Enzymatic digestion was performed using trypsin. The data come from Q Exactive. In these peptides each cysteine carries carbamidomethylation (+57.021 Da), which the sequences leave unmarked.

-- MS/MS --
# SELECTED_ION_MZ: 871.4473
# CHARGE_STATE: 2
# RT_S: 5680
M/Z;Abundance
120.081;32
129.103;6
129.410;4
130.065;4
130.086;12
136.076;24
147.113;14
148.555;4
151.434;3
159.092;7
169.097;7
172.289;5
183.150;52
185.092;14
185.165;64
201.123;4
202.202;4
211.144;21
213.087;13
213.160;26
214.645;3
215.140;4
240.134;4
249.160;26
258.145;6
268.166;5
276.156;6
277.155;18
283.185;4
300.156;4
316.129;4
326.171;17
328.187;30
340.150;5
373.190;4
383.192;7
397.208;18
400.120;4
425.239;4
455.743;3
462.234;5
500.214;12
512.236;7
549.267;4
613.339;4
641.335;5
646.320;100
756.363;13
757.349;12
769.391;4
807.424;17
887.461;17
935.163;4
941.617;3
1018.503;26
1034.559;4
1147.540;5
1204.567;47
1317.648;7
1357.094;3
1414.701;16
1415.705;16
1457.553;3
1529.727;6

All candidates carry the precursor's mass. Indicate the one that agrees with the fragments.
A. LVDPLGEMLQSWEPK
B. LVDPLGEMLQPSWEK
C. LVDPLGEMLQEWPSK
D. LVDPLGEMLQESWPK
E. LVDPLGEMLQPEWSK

Option B. Matches among the b and y ions: 12 for A, 15 for B, 12 for C, 12 for D and 13 for E.

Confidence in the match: 99%
Peak annotations: 147.113 = y1, 276.156 = y2, 462.234 = y3, 549.267 = y4, 646.320 = y5, 887.461 = y7, 1018.503 = y8, 1147.540 = y9, 1204.567 = y10, 1317.648 = y11, 1414.701 = y12, 1529.727 = y13, 213.160 = b2, 328.187 = b3, 425.239 = b4, 129.103 = y1-H2O, 130.086 = y1-NH3, 258.145 = y2-H2O, 756.363 = y6-H2O, 757.349 = y6-NH3, 185.165 = a2, 183.150 = int PL-CO, 185.092 = int PS, 211.144 = int PL, 213.087 = int DP, 268.166 = int PLG, 300.156 = int LGE, 316.129 = int WE, 326.171 = int DPL, 373.190 = int MLQ, 383.192 = int DPLG, 397.208 = int PLGE, 500.214 = int PSWE, 641.335 = int PLGEML, 159.092 = imm W, 1415.705 = y12 M+1